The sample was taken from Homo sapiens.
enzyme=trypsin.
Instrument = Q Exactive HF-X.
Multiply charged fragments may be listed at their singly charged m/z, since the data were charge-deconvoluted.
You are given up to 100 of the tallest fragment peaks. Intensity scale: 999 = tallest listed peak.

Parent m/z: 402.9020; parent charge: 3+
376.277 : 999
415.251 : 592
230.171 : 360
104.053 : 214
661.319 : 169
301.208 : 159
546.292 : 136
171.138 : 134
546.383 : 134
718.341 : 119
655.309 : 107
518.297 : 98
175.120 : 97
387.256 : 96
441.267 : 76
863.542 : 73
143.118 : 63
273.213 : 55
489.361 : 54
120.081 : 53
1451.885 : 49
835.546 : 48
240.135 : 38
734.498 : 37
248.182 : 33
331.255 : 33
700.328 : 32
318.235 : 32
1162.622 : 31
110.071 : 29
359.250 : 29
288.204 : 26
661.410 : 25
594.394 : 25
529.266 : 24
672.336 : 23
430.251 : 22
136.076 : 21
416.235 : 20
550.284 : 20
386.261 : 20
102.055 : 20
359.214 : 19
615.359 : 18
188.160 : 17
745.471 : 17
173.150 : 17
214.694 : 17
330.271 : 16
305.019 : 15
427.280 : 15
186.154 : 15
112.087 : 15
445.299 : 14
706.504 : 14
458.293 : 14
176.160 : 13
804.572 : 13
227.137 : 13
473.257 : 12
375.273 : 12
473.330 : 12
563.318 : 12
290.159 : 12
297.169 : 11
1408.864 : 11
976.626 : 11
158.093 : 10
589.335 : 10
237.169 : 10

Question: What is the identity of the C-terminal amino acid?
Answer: The residue is lysine (K).

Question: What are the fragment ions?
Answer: 104.053 = immonium M; 230.171 = intact tag; 273.213 = a1+; 301.208 = b1+; 359.250 = y1-NH3+; 376.277 = y1+; 387.256 = a2+; 415.251 = b2+; 489.361 = y2+; 518.297 = a3+; 529.266 = b3-NH3+; 546.292 = b3+; 546.383 = y3+; 661.319 = b4+; 661.410 = y4+; 700.328 = b5-H2O+; 718.341 = b5+

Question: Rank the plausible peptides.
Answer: (tmt)-ANMDGLK(tmt)
Certainty: very high, 99%

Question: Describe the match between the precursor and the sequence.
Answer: The error is -0.2 ppm, given a calculated m/z of 402.9021.

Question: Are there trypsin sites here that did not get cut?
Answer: The peptide contains none.

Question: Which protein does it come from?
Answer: Signal recognition particle 14 kDa protein (SRP14, P37108), residues 89 to 95.